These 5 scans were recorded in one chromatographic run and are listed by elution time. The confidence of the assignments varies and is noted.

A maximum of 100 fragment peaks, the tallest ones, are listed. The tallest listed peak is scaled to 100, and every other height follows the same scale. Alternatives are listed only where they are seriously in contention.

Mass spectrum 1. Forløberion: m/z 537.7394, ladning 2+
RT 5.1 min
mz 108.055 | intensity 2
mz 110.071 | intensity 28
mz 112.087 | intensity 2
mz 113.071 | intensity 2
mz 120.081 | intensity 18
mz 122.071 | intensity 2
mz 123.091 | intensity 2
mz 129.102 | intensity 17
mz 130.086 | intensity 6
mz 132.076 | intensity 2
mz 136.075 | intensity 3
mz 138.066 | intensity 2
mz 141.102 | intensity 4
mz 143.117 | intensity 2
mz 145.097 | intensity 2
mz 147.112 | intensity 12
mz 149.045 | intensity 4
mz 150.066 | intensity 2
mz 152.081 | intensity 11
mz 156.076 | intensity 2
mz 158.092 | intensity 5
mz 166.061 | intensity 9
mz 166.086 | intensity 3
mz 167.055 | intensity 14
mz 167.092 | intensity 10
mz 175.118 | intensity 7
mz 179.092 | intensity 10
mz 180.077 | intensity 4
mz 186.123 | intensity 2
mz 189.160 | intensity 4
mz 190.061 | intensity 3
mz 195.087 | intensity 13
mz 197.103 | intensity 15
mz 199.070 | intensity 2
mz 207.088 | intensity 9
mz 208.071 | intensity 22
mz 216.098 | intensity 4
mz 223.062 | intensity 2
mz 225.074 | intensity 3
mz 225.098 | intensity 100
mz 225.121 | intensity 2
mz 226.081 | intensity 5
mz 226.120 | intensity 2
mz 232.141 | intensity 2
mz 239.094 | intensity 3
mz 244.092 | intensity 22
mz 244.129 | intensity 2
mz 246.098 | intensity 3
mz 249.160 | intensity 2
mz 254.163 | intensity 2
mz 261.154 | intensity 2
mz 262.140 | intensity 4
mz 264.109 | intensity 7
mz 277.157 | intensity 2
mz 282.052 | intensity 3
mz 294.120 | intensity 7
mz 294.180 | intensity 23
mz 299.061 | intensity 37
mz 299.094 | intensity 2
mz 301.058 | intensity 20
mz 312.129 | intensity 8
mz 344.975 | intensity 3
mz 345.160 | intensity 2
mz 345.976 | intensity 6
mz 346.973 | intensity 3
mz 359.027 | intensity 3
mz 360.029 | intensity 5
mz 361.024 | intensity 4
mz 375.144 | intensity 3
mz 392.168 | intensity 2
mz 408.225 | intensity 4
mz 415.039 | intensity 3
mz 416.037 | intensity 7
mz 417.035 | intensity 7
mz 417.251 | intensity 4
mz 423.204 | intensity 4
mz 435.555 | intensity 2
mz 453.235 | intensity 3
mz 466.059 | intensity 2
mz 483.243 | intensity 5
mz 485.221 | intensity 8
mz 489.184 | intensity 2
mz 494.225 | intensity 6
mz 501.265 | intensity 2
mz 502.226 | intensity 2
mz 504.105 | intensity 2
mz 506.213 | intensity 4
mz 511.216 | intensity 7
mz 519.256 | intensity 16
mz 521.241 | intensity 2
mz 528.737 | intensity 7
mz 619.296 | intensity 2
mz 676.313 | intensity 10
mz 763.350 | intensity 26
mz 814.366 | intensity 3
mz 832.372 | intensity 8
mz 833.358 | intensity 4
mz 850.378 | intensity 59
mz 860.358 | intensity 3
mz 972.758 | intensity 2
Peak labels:
- y1, 175.118
- y2, 232.141
- y3, 392.168
- y4, 506.213
- y5, 619.296
- y6, 676.313
- y7, 763.350
- y8, 850.378
- y9²⁺, 502.226
- b2, 225.098
- b3, 312.129
- y1-NH3, 158.092
- y3-NH3, 375.144
- y4-NH3, 489.184
- y8-H2O, 832.372
- y8-NH3, 833.358
- b2-H2O, 207.088
- b3-H2O, 294.120
- a2, 197.103
- precursor-H2O²⁺, 528.737
- imm. H, 110.071
- imm. R-NH3, 112.087
First choice: AH(+15.99)SSGLNC(+57.02)GR (confidence 70%)
Observed mass: 1073.464 Da

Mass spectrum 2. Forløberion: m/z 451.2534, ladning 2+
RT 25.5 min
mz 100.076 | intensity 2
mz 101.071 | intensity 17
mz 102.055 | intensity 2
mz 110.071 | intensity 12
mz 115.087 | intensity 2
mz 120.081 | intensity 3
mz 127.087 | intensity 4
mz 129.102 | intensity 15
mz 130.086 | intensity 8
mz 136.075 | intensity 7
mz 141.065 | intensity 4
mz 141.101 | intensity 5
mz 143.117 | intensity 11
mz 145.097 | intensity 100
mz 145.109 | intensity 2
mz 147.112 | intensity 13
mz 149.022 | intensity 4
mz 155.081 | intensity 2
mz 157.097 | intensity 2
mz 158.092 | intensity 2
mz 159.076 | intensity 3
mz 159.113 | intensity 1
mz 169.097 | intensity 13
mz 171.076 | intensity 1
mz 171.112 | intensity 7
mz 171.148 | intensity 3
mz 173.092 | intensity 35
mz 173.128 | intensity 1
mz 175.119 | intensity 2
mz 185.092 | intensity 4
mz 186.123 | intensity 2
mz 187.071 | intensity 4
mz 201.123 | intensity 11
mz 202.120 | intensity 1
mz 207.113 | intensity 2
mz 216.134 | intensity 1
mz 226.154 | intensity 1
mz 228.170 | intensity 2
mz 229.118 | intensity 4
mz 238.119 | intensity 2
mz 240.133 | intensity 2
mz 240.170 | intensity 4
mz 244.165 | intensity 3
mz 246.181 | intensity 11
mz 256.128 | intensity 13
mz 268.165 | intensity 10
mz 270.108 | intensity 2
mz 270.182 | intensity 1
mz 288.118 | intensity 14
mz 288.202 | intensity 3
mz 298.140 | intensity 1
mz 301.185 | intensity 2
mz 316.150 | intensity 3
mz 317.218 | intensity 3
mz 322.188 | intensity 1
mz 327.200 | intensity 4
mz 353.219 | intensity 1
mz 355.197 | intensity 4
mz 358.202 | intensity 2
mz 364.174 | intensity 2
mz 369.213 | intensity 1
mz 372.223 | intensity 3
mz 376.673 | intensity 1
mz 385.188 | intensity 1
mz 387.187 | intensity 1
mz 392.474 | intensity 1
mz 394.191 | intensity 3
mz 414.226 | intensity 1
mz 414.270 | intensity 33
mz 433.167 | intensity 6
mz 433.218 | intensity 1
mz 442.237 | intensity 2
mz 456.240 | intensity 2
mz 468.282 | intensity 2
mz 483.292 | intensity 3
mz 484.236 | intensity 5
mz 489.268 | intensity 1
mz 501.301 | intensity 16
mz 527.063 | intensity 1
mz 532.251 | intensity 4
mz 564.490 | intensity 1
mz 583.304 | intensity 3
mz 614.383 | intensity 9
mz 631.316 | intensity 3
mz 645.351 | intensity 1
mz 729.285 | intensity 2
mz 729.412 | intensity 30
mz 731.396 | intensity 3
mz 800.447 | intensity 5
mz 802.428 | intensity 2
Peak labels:
- y1, 147.112
- y2, 244.165
- y3, 301.185
- y4, 372.223
- y5, 532.251
- y6, 631.316
- b2, 171.112
- b3, 270.182
- y1-H2O, 129.102
- y1-NH3, 130.086
- y2-H2O, 226.154
- y4-NH3, 355.197
- a2, 143.117
- precursor-NH3²⁺, 442.237
First choice: VAVVC(+57.02)AGPK picked at isotope +1 (confidence 90%)
Mods: carbamidomethylation on C5
Share of listed intensity explained: 14%
Observed mass: 900.492 Da (M+1 peak)
Apparently also in the isolation window: TAVDTPLGK (2+, m/z 451.25): b2 173.092, y3 317.218, b4 387.187, y4 414.270, y7 729.412, y8 800.447

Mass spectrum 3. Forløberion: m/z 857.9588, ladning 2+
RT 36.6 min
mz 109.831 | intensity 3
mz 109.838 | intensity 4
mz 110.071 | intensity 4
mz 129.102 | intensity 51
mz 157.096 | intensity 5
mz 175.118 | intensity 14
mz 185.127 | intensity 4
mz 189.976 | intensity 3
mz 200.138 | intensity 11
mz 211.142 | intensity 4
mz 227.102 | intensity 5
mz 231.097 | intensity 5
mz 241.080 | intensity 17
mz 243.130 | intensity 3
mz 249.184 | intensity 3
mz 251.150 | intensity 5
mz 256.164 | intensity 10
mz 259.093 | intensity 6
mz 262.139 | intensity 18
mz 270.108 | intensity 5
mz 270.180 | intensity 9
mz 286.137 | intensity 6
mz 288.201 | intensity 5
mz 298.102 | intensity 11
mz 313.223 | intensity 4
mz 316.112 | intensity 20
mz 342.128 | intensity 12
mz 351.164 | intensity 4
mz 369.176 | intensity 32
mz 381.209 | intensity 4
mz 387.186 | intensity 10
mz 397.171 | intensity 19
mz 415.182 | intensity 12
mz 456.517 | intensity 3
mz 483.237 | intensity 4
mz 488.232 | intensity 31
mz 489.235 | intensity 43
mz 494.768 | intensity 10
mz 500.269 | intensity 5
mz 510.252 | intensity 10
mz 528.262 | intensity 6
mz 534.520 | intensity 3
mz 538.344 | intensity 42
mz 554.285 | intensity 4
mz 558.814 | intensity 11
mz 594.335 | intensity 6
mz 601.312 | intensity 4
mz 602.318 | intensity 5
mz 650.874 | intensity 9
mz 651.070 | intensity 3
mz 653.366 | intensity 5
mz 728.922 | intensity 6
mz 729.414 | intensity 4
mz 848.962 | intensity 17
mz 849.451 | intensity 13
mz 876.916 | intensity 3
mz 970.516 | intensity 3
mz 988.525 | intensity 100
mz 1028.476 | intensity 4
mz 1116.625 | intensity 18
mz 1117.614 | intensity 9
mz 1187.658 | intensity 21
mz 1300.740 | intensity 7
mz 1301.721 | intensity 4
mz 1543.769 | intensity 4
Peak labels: no assignments
First choice: no confident match
Observed mass: 1713.903 Da

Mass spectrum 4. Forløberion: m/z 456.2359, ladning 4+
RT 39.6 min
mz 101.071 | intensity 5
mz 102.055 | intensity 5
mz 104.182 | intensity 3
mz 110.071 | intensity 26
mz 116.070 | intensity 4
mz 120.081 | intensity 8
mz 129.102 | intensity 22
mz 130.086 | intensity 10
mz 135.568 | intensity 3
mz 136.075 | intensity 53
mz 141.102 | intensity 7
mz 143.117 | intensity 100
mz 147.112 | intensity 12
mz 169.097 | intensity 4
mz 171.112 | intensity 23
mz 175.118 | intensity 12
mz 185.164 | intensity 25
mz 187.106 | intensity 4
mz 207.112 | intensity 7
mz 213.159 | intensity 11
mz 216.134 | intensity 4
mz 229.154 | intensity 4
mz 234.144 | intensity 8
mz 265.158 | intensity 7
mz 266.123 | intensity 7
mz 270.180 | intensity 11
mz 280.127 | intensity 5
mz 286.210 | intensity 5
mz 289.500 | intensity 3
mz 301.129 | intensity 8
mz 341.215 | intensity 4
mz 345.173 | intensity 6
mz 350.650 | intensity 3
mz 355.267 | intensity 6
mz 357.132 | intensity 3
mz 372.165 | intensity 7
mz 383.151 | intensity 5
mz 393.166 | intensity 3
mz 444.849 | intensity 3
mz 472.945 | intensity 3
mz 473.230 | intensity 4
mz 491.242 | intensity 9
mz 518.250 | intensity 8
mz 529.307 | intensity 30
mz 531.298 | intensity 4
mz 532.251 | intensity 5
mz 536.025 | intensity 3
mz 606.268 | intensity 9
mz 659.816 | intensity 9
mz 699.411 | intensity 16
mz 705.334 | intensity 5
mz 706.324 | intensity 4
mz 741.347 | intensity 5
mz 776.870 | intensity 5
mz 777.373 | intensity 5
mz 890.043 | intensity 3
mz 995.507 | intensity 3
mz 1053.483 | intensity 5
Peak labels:
- y1, 147.112
- y2, 234.144
- y4, 491.242
- y5, 606.268
- y6, 705.334
- y10²⁺, 659.816
- y11²⁺, 741.347
- y12²⁺, 776.870
- y12³⁺, 518.250
- b2, 171.112
- b3, 270.180
- b4, 341.215
- y1-H2O, 129.102
- y1-NH3, 130.086
- y2-H2O, 216.134
- y3-NH3, 345.173
- y4-H2O, 473.230
- a2, 143.117
- int. LV-CO, 185.164
- int. LV, 213.159
- int. HQ, 266.123
- int. YH, 301.129
- int. AYH, 372.165
- imm. Q, 101.071
- imm. E, 102.055
- imm. H, 110.071
- imm. Y, 136.075
- y12²⁺ iso1, 777.373
First choice: GLVAYHQK(+57.02)YVDEQSK (confidence 60%) or GLVAYH(+57.02)QKYVDEQSK (confidence 10%)
Positional isomers that this scan does not fully resolve.
Observed mass: 1820.914 Da

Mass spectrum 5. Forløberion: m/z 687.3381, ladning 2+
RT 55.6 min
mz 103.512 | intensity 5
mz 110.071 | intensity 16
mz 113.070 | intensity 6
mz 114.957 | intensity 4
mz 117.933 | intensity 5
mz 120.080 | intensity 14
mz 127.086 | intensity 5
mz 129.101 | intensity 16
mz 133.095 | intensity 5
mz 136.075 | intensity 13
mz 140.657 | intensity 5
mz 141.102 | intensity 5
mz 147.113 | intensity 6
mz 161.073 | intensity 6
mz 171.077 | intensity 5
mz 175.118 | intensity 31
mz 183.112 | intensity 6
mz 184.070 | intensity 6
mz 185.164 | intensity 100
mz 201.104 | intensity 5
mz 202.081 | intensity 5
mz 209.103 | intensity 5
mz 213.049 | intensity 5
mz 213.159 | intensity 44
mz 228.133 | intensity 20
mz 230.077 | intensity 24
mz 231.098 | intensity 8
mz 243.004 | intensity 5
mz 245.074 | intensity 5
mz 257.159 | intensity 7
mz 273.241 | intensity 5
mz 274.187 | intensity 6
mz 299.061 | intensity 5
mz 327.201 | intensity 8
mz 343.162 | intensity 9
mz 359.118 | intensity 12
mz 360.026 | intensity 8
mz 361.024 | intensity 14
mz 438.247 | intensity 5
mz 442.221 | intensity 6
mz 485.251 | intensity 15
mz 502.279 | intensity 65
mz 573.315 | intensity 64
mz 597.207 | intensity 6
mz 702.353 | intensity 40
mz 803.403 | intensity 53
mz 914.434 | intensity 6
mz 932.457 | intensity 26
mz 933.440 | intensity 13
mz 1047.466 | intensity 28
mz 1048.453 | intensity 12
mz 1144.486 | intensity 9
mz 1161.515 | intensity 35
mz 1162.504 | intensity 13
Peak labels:
- y1, 175.118
- y2, 274.187
- y4, 502.279
- y5, 573.315
- y7, 803.403
- y9, 1047.466
- y10, 1161.515
- b2, 213.159
- b3, 327.201
- y2-NH3, 257.159
- y4-NH3, 485.251
- y8-H2O, 914.434
- y10-NH3, 1144.486
- a2, 185.164
- int. ND-CO, 202.081
- int. LN, 228.133
- int. ND, 230.077
- int. SE(+14.02), 231.098
- int. DE, 245.074
- int. LND, 343.162
- int. NDE, 359.118
First choice: VLNDESE(+14.02)APMVR (confidence 75%)
Observed mass: 1372.662 Da

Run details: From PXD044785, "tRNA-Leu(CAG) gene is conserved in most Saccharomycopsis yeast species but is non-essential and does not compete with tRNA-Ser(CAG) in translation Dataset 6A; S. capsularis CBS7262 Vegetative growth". The origin of the sample is Saccharomycopsis capsularis. The study asks whether the conserved tRNA-Leu(CAG) gene in Saccharomycopsis yeasts causes CUG codons to be translated as leucine, particularly during sporulation. This dataset profiles the proteome of vegetatively grown S. capsularis CBS7262. One sample was analysed as a fractionated digest and as a whole cell lysate, to check CUG codon translation by mass spectrometry. Sample conditions: strain: CBS7262; material: cells; time: vegetative growth, 3 days; medium: YPD agar. Proteins were digested with trypsin. The fragmentation method was HCD, and the measurements were made on Q Exactive.